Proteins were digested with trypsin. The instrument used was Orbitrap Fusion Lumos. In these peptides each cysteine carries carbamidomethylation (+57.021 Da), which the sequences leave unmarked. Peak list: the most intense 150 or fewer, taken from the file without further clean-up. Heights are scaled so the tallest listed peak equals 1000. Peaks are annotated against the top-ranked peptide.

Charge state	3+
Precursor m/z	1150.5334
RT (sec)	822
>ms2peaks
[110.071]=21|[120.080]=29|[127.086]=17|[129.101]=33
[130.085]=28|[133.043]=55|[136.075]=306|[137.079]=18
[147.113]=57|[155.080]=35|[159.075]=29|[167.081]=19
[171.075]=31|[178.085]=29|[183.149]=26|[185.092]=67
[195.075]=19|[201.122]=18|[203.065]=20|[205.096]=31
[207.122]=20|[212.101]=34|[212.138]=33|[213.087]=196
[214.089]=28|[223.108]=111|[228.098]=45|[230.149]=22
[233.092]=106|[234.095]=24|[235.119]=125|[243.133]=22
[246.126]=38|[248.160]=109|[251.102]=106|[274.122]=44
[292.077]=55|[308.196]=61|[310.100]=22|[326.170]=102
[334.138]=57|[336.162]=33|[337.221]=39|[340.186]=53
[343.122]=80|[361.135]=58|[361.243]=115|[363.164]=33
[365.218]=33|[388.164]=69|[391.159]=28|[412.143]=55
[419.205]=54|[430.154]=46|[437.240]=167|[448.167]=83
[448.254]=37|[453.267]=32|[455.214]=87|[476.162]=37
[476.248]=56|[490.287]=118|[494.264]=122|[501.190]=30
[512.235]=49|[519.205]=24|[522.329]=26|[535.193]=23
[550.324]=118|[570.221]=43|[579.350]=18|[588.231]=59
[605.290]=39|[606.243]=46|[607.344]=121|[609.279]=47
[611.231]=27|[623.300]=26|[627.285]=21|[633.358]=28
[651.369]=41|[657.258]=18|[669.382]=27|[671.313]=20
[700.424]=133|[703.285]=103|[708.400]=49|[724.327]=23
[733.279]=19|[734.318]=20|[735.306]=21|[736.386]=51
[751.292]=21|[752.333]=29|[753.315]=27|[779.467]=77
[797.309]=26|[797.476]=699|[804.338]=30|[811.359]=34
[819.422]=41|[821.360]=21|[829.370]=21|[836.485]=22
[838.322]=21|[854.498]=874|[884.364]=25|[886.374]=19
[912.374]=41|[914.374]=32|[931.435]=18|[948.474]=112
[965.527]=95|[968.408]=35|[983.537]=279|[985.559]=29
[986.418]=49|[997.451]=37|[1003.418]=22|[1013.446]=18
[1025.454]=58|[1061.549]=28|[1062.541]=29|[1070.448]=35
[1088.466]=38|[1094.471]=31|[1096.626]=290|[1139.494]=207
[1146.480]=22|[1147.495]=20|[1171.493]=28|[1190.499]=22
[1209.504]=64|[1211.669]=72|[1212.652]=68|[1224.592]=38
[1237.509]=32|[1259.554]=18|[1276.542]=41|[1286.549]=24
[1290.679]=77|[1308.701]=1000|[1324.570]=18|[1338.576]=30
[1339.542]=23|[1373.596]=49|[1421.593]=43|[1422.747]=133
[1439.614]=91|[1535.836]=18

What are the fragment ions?
H immonium 110.071; F immonium 120.080; int(GP-28) 127.086; y1-18 129.101; y1-17 130.085; C(cam) immonium 133.043; Y immonium 136.075; Y immonium isotope 137.079; y1 147.113; int(GP) 155.080; int(TG) 159.075; int(PS-18) 167.081; int(PS) 185.092; int(SD) 203.065; int(PH-28) 207.122; int(NP) 212.101; int(PD) 213.087; int(PD) isotope 214.089; a2 223.108; y2-18 230.149; b2-18 233.092; b2-18 isotope 234.095; int(PH) 235.119; int(LE) 243.133; int(CL-28) 246.126; y2 248.160; b2 251.102; int(CL) 274.122; int(MC) 292.077; int(PPL) 308.196; int(PDL) 326.170; b3-18 334.138; int(PLE) 340.186; int(TGSD) 361.135; y3 361.243; int(GPPL) 365.218; int(CLN) 388.164; b4-18 391.159; int(PPLE) 437.240; int(PLEL) 453.267; int(PDLE) 455.214; int(PSMC) 476.162; y4 490.287; int(PDLEG) 512.235; int(MCLN) 519.205; int(PPLEL) 550.324; b6 611.231; int(PPLELT) 651.369; y6 700.424; int(PSMCLN) 703.285; b8-18 751.292; y7-18 779.467; y7 797.476; y8-18 836.485; b9-18 838.322; y8 854.498; y17-18^2+ 948.474; y9-18 965.527; y9 983.537; y10 1096.626; b12 1237.509; y12 1308.701; b14-18 1421.593; y13 1422.747; b14 1439.614; y14 1535.836

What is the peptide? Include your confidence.
YSTGSDSASFPHTTPSMCLNPDLEGPPLELTK
P(correct): 99%

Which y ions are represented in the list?
y1, y2, y3, y4, y6, y7, y8, y9, y10, y12, y13 and y14.